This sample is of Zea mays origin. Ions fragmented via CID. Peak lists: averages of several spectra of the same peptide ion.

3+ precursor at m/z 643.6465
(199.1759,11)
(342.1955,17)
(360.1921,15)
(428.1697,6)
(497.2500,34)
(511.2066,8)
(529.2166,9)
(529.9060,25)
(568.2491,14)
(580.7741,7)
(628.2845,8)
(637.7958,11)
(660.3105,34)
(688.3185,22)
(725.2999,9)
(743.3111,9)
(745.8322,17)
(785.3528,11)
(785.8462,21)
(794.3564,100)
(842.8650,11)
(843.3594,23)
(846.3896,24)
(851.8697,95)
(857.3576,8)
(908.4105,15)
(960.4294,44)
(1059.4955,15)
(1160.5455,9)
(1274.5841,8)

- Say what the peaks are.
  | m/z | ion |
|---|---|
| 360.1921 | y_3 |
| 497.2500 | y_4 |
| 660.3105 | y_5 |
| 846.3896 | y_6 |
| 960.4294 | y_7 |
| 1059.4955 | y_8 |
| 1160.5455 | y_9 |
| 580.7741 | y_9^2+ |
| 1274.5841 | y_10 |
| 637.7958 | y_10^2+ |
| 688.3185 | y_11^2+ |
| 745.8322 | y_12^2+ |
| 794.3564 | y_13^2+ |
| 529.9060 | y_13^3+ |
| 851.8697 | y_14^2+ |
| 568.2491 | y_14^3+ |
| 908.4105 | y_15^2+ |
| 342.1955 | b_3 |
| 785.3528 | b_13^2+ |
| 785.8462 | y_13-NH3^2+ |
| 842.8650 | y_14-H2O^2+ |
| 843.3594 | y_14-NH3^2+ |
| 199.1759 | a_2 |
| 428.1697 | int PDTN |
| 529.2166 | int PDTNT |
| 628.2845 | int PDTNTV |

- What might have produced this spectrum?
  IIDPDTNTVNWYHANR [high, 99%]